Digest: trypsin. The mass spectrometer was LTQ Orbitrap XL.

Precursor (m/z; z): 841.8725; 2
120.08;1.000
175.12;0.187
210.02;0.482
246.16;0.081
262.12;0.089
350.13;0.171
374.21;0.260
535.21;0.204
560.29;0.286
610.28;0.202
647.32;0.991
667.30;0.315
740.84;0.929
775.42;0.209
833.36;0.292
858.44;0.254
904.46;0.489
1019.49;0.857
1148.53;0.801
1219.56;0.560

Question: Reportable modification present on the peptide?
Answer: None.

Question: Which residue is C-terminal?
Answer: R (arginine).

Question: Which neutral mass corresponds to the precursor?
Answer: 1681.730 Da. Working: subtract the proton mass 1.00728 from the m/z, then multiply by 2.

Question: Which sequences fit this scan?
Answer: SDFNAEDEKSWQAR
Probability correct: 0.99

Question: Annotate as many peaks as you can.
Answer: 175.12 (y1+), 246.16 (y2+), 374.21 (y3+), 560.29 (y4+), 647.32 (y5+), 775.42 (y6+), 904.46 (y7+), 1019.49 (y8+), 1148.53 (y9+), 1219.56 (y10+), 610.28 (y10++), 667.30 (y11++), 740.84 (y12++), 350.13 (b3+), 535.21 (b5+), 833.36 (p-NH3++), 262.12 (int(FN)), 120.08 (Imm-F)

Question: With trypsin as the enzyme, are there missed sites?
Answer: 1 missed, following K9.

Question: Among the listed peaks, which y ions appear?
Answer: y1, y2, y3, y4, y5, y6, y7, y8, y9, y10, y11 and y12.

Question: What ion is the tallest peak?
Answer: You are looking at Imm-F at m/z 120.08, which corresponds to the immonium ion of phenylalanine.

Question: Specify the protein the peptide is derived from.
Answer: Basic-amino-acid specific porin OprD (oprD, Q88NK1), residues 318 to 331.